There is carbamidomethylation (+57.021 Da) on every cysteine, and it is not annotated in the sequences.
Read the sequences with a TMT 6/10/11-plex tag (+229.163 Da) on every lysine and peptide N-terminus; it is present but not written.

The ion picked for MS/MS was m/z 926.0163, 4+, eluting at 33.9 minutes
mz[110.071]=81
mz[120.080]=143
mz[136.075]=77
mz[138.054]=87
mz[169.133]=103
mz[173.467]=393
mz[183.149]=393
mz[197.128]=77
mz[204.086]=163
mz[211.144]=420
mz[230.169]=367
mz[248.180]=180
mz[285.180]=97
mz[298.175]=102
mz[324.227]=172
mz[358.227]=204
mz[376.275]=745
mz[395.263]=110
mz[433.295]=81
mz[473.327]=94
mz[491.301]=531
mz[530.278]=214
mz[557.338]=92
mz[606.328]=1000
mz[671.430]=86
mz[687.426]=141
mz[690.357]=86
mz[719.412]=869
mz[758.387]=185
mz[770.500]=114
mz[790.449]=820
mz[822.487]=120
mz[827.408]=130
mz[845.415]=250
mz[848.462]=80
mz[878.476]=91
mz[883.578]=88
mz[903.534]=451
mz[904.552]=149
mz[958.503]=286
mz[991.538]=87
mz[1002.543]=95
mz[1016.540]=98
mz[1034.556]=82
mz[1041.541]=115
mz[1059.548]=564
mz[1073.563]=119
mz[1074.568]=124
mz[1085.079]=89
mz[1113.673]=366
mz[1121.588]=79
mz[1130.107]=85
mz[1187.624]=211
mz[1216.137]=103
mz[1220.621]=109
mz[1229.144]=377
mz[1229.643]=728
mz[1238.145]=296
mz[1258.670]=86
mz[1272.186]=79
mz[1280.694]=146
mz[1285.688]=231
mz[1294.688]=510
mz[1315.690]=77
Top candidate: QPSTDSITPVTLNTPHINLDTLPILALDDK, probability 99%
Mods: only the fixed ones
Formula: C159[13C]8H276N38[15N]2O53
Mass error: +0.6 ppm
Backbone bonds with an ion: 17 of 29
From protein: MYND-type domain-containing protein (CTHT_0018760, G0S2W8)
Residues: 908-937
Organism: Chaetomium thermophilum
Precursor neutral mass: 3700.036 Da
Order taken from the database: P2-D5, P9-I17, P23-I24
Matched peaks: immonium H = 110.071; PV-CO internal = 169.133; LP-CO internal = 183.149; PV internal = 197.128; LP internal = 211.144; cleaved tag = 230.169; TPV internal = 298.175; LPI internal = 324.227; b1 = 358.227; y1 = 376.275; PILA internal = 395.263; y2 = 491.301; y8^2 = 557.338; y3 = 606.328; PHINLD internal = 690.357; y4 = 719.412; b5 = 758.387; y5 = 790.449; b6-H2O = 827.408; b6 = 845.415; y6 = 903.534; b7 = 958.503; b17^2 = 1016.540; b8-H2O = 1041.541; b8 = 1059.548; b18^2 = 1073.563; y8 = 1113.673; b19-NH3^2 = 1121.588; b19^2 = 1130.107; b20^2 = 1187.624; b21-H2O^2 = 1229.144; b21-NH3^2 = 1229.643; b21^2 = 1238.145; b22-H2O^2 = 1285.688; b22^2 = 1294.688

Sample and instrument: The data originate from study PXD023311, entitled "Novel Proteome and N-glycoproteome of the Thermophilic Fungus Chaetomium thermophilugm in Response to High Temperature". Organism(s): Thermochaetoides thermophila. Sample details: strain: CGMCC 3.17990; material: mycelium; medium: CCM medium; time: 3 days growth; temperature: 30, 50 and 55 °C mixed in one TMT set; fraction: 7. The digesting enzyme was trypsin. Instrument = Q Exactive Plus; fragmentation = HCD.